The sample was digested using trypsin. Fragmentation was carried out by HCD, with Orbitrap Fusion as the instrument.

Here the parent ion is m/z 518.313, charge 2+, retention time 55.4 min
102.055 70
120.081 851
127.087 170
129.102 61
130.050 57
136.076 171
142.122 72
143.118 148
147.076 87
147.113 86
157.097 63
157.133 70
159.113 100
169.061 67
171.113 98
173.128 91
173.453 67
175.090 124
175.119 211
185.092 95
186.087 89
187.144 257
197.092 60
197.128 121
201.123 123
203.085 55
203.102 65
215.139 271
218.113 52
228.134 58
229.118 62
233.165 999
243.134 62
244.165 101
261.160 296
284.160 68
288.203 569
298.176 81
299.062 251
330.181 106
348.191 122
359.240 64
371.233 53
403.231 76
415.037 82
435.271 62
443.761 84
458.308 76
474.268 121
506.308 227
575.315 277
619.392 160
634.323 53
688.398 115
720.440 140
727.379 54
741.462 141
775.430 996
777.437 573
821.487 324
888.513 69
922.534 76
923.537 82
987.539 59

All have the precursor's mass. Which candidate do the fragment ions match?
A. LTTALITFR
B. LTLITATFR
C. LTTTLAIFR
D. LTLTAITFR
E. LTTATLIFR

LTTTLAIFR, listed as C. Matched b and y fragment ions: 5 for A, 4 for B, 8 for C, 4 for D and 6 for E.

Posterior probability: 0.99
Identified fragments: 175.119 (y(1) +R), 435.271 (y(3) +IF), 506.308 (y(4) +A), 619.392 (y(5) +L), 720.440 (y(6) +T), 821.487 (y(7) +T), 922.534 (y(8) +T), 215.139 (b(2) +LT), 197.128 (b(2)-H2O), 298.176 (b(3)-H2O), 187.144 (a(2)), 120.081 (imm F), 923.537 (y(8) isotope)
Likely interfering peptide: FLSLTADLR [z=2] - 261.160 (b(2)), 288.203 (y(2)), 348.191 (b(3)), 403.231 (y(3)), 474.268 (y(4)), 575.315 (y(5)), 688.398 (y(6)), 775.430 (y(7)), 888.513 (y(8))